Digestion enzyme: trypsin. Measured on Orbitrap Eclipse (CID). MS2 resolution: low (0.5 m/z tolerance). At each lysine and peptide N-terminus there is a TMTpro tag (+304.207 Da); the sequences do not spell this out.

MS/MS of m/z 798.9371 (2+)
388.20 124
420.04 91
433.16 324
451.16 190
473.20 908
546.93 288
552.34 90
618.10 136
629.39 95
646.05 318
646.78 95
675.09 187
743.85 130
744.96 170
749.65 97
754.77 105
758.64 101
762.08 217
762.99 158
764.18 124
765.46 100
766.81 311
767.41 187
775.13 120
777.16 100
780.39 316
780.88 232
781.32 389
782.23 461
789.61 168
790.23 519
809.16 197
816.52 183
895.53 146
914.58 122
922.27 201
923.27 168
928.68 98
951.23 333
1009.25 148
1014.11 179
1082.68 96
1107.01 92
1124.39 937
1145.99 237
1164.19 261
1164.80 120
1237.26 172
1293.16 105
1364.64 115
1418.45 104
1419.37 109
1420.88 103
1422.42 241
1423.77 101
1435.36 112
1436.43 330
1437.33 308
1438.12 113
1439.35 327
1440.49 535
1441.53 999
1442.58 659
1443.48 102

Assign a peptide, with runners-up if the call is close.
1. QNVYLSDLANR, confident

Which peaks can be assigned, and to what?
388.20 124 ?
420.04 91 ?
433.16 324 b1+
451.16 190 ?
473.20 908 y4+
546.93 288 b2+
552.34 90 ?
618.10 136 a3+
629.39 95 ?
646.05 318 b3+
646.78 95 ?
675.09 187 y6+
743.85 130 ?
744.96 170 ?
749.65 97 ?
754.77 105 ?
758.64 101 ?
762.08 217 ?
762.99 158 ?
764.18 124 ?
765.46 100 ?
766.81 311 ?
767.41 187 ?
775.13 120 ?
777.16 100 ?
780.39 316 ?
780.88 232 ?
781.32 389 ?
782.23 461 ?
789.61 168 p-H2O++
790.23 519 ?
809.16 197 b4+
816.52 183 ?
895.53 146 ?
914.58 122 ?
922.27 201 b5+
923.27 168 ?
928.68 98 ?
951.23 333 y8+
1009.25 148 b6+
1014.11 179 ?
1082.68 96 ?
1107.01 92 ?
1124.39 937 b7+
1145.99 237 ?
1164.19 261 y10+
1164.80 120 ?
1237.26 172 b8+
1293.16 105 ?
1364.64 115 ?
1418.45 104 ?
1419.37 109 ?
1420.88 103 ?
1422.42 241 b10+
1423.77 101 ?
1435.36 112 ?
1436.43 330 ?
1437.33 308 ?
1438.12 113 ?
1439.35 327 ?
1440.49 535 ?
1441.53 999 ?
1442.58 659 ?
1443.48 102 ?